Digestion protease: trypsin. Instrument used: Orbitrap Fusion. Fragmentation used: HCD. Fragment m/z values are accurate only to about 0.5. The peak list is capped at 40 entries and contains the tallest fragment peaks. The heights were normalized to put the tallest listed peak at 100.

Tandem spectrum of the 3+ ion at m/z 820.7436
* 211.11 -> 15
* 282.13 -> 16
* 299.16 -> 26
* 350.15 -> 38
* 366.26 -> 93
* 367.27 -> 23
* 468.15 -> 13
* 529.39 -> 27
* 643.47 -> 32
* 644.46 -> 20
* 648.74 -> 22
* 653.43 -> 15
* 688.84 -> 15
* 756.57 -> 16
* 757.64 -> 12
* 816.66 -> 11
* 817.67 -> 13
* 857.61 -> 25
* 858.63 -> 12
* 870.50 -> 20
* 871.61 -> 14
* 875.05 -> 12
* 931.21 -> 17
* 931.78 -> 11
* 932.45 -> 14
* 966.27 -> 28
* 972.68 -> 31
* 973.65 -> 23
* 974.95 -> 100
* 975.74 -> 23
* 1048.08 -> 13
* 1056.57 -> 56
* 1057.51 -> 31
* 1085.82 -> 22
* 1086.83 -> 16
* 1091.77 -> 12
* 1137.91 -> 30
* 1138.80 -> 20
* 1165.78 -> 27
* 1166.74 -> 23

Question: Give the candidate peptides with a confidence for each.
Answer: GEYYSNRPPTPLLDTINYPIH
P(correct): 99%

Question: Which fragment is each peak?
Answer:
b3 350.15
y3 366.26
y3 isotope 367.27
y4 529.39
y5 643.47
y11 2+ 648.74
y6 756.57
y7 857.61
y7 isotope 858.63
b7 870.50
b7 isotope 871.61
y16 2+ 931.21
y8 972.68
y8 isotope 973.65
y17 2+ 974.95
b18 2+ 1048.08
y9 1085.82
y9 isotope 1086.83
y19 2+ 1137.91
b10 1165.78
b10 isotope 1166.74